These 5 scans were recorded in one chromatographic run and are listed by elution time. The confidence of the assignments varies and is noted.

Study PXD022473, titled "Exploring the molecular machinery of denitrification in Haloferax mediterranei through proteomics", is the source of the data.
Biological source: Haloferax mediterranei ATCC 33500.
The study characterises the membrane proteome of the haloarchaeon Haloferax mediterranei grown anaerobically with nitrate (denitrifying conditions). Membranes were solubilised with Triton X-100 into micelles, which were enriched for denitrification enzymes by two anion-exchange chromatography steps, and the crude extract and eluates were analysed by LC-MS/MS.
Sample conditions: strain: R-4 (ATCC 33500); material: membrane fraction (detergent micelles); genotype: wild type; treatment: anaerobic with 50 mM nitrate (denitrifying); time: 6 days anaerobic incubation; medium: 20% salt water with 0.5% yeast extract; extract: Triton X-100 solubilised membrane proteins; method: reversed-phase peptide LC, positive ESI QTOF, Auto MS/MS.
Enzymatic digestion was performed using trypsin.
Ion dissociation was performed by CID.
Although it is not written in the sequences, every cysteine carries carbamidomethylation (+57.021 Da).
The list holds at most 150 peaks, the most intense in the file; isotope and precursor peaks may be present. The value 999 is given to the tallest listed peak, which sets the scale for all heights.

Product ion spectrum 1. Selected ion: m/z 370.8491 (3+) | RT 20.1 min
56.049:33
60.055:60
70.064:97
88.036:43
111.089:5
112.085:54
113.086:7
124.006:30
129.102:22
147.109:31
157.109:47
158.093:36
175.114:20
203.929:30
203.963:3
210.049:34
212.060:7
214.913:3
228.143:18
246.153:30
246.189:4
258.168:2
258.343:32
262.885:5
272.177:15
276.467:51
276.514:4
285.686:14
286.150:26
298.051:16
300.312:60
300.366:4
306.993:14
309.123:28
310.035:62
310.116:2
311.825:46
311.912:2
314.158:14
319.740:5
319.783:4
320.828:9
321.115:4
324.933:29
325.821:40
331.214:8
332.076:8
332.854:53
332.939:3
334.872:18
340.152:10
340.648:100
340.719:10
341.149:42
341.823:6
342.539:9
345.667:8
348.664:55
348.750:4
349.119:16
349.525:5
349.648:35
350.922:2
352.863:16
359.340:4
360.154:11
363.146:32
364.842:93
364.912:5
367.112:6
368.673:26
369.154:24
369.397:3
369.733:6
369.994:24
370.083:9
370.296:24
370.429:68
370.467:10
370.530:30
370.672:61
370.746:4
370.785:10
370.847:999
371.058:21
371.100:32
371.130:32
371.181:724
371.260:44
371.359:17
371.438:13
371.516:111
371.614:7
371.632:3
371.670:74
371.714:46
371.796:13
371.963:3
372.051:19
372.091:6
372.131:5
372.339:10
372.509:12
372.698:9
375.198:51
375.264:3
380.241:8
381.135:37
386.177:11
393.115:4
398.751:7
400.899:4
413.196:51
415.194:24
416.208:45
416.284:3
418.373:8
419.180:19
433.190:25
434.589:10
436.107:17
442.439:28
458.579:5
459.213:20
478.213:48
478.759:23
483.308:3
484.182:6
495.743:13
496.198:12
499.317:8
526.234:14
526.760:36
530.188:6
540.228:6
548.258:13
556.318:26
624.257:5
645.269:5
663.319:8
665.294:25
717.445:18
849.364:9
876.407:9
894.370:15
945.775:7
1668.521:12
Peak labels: -
Candidates, best first: not identified

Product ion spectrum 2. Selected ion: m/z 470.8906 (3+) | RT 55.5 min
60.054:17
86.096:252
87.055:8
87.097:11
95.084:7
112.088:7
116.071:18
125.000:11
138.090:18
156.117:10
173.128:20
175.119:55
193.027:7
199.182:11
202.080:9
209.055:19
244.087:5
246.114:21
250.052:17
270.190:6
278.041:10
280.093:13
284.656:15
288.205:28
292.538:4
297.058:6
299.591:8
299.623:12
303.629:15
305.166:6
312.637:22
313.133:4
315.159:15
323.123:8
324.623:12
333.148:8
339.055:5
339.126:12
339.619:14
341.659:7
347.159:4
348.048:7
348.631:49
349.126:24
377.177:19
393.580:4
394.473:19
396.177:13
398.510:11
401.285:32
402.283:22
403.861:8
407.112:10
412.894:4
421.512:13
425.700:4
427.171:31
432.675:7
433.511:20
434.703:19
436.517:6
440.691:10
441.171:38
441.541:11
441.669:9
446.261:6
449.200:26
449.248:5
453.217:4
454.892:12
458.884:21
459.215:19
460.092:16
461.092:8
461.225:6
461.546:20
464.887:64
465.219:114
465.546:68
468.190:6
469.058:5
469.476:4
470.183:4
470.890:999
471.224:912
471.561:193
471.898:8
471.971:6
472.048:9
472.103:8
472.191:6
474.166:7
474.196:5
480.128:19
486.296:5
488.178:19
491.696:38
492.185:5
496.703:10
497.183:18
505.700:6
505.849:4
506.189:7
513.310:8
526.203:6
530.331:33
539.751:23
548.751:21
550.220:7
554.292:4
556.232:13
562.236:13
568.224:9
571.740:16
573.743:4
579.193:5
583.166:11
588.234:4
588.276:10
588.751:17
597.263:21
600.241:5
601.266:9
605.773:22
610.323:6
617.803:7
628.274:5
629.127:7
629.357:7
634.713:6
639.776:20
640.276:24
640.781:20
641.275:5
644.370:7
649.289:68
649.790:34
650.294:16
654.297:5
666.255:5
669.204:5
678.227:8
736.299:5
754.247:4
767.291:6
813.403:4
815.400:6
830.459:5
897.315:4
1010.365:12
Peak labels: 175.12 is y1+ | 288.21 is y2+ | 401.29 is y3+ | 530.33 is y4+ | 644.37 is y5+ | 434.70 is y7++ | 548.75 is y9++ | 605.77 is y10++ | 649.29 is y11++ | 767.29 is b7+ | 1010.37 is b9+ | 270.19 is y2-H2O+ | 513.31 is y4-NH3+ | 539.75 is y9-H2O++ | 597.26 is y10-NH3++ | 640.28 is y11-H2O++ | 173.13 is a2+ | 464.89 is prec-H2O+++ | 465.22 is prec-NH3+++ | 470.89 is prec+++ | 202.08 is int SN | 86.10 is imm. L/I | 87.06 is imm. N | 112.09 is imm. R-NH3 | 471.22 is prec+++ iso1 | 471.56 is prec+++ iso2 | 471.90 is prec+++ iso3 | 640.78 is y11-H2O++ iso1 | 649.79 is y11++ iso1 | 650.29 is y11++ iso2
Candidates, best first: {"LSNLDDANEIIR plus a calcium ion in place of two protons (+37.947 Da), site not determined": "good"}

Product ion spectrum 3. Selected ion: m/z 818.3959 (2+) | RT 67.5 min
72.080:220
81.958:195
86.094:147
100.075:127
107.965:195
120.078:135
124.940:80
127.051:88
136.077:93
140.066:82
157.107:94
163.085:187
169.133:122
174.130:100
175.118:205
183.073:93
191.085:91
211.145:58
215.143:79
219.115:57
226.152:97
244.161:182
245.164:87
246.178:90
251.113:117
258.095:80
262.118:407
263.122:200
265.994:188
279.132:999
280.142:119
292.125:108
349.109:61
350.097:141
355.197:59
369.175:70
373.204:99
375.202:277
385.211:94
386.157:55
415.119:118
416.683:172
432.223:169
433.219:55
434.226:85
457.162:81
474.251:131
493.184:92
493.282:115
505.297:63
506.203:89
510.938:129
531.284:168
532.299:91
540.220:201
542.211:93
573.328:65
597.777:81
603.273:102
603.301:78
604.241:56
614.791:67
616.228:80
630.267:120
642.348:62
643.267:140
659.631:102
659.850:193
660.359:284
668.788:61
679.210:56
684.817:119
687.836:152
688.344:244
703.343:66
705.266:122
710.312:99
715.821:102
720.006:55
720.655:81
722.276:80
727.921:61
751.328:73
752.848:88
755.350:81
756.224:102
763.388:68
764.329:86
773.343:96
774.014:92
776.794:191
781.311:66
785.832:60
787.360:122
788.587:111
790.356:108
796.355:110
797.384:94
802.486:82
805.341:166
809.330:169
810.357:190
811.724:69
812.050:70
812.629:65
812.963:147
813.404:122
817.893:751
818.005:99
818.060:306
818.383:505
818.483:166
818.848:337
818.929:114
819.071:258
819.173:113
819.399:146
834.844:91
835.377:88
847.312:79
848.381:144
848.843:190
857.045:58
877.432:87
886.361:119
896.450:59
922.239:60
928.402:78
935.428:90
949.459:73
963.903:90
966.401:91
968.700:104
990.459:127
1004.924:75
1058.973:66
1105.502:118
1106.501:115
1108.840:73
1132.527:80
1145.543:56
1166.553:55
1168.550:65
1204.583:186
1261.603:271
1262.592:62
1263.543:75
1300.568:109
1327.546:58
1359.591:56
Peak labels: 244.16 is y2+ | 373.20 is y3+ | 474.25 is y4+ | 573.33 is y5+ | 660.36 is y6+ | 990.46 is y9+ | 1105.50 is y10+ | 1204.58 is y11+ | 1261.60 is y12+ | 687.84 is y13++ | 191.09 is b1+ | 262.12 is b2+ | 375.20 is b3+ | 432.22 is b4+ | 531.28 is b5+ | 848.38 is b8+ | 226.15 is y2-H2O+ | 355.20 is y3-H2O+ | 642.35 is y6-H2O+ | 163.09 is a1+ | 72.08 is imm. V | 86.09 is imm. L/I | 120.08 is imm. F | 688.34 is y13++ iso1 | 1106.50 is y10+ iso1
Candidates, best first: {"(carb)-FAIGVDSDQSVTEPK": "good"}
Chemical formula: C70H110N18O27; Precursor mass error: -0.9 ppm

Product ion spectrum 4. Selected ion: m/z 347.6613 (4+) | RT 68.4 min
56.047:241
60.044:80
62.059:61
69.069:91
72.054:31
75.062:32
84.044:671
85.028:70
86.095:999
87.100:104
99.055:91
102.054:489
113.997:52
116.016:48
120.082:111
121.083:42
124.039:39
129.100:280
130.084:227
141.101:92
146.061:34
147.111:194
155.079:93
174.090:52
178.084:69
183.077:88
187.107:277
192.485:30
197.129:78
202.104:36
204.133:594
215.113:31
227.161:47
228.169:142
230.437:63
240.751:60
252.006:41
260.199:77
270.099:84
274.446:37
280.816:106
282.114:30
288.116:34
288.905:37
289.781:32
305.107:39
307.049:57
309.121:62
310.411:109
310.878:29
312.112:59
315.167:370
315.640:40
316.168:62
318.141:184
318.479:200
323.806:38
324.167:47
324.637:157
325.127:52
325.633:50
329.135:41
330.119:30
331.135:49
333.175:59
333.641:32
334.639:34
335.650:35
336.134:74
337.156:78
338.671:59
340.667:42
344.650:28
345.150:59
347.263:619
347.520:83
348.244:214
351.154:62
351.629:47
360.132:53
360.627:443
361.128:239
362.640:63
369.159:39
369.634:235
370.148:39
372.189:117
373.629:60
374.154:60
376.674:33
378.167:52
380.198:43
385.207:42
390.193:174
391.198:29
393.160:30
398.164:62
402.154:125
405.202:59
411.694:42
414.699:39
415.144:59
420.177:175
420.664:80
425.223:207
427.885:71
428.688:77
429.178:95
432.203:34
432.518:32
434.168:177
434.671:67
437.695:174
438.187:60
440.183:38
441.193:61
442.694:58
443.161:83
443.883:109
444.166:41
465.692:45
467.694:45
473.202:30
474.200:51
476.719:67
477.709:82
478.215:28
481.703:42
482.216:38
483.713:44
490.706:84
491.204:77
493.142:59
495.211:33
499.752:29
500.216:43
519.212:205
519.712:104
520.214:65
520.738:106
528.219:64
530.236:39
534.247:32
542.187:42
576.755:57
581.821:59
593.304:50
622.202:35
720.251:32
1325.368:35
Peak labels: 147.11 is y1+ | 204.13 is y2+ | 333.18 is y3+ | 390.19 is y4+ | 437.70 is y8++ | 473.20 is y9++ | 129.10 is y1-H2O+ | 130.08 is y1-NH3+ | 187.11 is y2-NH3+ | 315.17 is y3-H2O+ | 372.19 is y4-H2O+ | 393.16 is y7-H2O++ | 428.69 is y8-H2O++ | 429.18 is y8-NH3++ | 520.74 is y10-H2O++ | 183.08 is b2-H2O+ | 312.11 is b3-H2O+ | 720.25 is b7-H2O+ | 102.05 is a1+ | 385.21 is int AELA | 84.04 is imm. E-H2O | 86.10 is imm. L/I | 120.08 is imm. F | 316.17 is y3-H2O+ iso1 | 391.20 is y4+ iso1
Candidates, best first: {"EAELAADFLGEGK plus a potassium ion in place of a proton (+37.956 Da), site not determined": "tentative"}

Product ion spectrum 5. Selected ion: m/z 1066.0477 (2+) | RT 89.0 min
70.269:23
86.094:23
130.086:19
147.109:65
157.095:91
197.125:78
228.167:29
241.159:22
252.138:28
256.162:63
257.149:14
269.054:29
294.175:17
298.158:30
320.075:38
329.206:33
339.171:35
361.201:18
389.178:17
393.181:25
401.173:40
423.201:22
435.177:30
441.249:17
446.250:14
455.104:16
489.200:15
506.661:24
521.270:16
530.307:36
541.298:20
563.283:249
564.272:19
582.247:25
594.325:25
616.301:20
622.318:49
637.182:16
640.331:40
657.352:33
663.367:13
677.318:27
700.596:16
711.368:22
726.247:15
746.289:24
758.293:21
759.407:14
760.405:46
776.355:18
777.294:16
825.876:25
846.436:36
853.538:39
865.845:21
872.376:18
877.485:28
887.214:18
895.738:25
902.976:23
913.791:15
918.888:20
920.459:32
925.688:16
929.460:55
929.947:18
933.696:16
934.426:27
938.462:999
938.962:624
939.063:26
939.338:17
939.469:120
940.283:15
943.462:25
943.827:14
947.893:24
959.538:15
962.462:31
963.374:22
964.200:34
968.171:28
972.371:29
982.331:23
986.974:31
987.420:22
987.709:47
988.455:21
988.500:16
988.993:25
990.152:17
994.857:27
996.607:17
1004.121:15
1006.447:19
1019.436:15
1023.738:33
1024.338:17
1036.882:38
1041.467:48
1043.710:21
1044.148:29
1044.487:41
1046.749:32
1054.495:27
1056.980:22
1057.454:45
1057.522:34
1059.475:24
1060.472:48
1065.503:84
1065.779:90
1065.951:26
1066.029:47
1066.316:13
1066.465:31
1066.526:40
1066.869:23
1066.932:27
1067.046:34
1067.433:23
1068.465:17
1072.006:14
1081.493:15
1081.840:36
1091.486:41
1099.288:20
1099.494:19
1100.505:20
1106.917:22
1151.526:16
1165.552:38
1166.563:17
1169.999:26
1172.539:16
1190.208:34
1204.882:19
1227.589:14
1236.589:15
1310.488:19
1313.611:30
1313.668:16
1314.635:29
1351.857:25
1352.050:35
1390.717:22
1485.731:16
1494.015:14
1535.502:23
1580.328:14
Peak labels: 563.28 is y5+ | 759.41 is y7+ | 846.44 is y8+ | 1165.55 is y11+ | 1236.59 is y12+ | 938.46 is y19++ | 157.10 is b1+ | 256.16 is b2+ | 594.33 is b6+ | 130.09 is y1-NH3+ | 929.46 is y19-H2O++ | 929.95 is y19-NH3++ | 877.49 is b9-H2O+ | 1057.52 is prec-NH3++ | 938.96 is y19++ iso1 | 939.47 is y19++ iso2 | 1166.56 is y11+ iso1
Candidates, best first: {"(carb)-LVPPGSTTVATMSSPVPGDFK": "tentative"}